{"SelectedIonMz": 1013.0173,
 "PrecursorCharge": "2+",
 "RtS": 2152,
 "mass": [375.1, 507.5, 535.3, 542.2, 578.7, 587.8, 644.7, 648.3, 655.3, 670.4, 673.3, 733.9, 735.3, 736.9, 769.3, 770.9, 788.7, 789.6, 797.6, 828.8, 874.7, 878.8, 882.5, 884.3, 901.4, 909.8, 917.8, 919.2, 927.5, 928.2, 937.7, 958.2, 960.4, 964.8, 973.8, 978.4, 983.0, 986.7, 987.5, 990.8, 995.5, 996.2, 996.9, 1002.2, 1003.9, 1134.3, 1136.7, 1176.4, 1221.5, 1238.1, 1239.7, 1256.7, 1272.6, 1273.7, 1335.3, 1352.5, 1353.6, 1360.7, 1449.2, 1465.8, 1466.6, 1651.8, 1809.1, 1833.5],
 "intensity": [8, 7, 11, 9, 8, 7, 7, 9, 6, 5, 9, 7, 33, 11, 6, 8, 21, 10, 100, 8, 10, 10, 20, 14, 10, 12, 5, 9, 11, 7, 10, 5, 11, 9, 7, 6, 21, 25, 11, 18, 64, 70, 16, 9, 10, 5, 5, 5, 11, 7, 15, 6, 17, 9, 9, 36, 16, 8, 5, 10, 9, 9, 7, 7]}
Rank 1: ATSGDKLNNNKFSLC[Carbamidomethyl]SIR
Probability: 99%
Modified residues: carbamidomethylation on C15
Formula: C84H141N27O29S
Calculated mass: 2024.0109 Da
Taxon: Homo sapiens
Neutral mass: 2024.020 Da
Residues the ladder does not order: A1-D5, N10-K11, C15-R18
Fragment assignments:
y_4: 535.3
y_5: 648.3
y_6: 735.3
y_7: 882.5
y_11: 1352.5
y_12: 1465.8
y_13++: 797.6
b_7: 673.3
b_9: 901.4
b_6-H2O: 542.2
b_7-H2O: 655.3
b_8-H2O: 769.3
b_12-H2O: 1272.6
b_13-NH3: 1360.7
parent-H2O++: 1003.9
y_11 isotope: 1353.6

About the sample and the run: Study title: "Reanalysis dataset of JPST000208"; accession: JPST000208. Biological source: Homo sapiens. The sample: material: cultured cells; health: colorectal cancer; mixed cell lines: SW480 (non-metastatic) and SW620 (metastatic). Protein cleavage by trypsin. Spectra from LTQ Orbitrap Velos. Fragment m/z values are accurate only to about 0.5.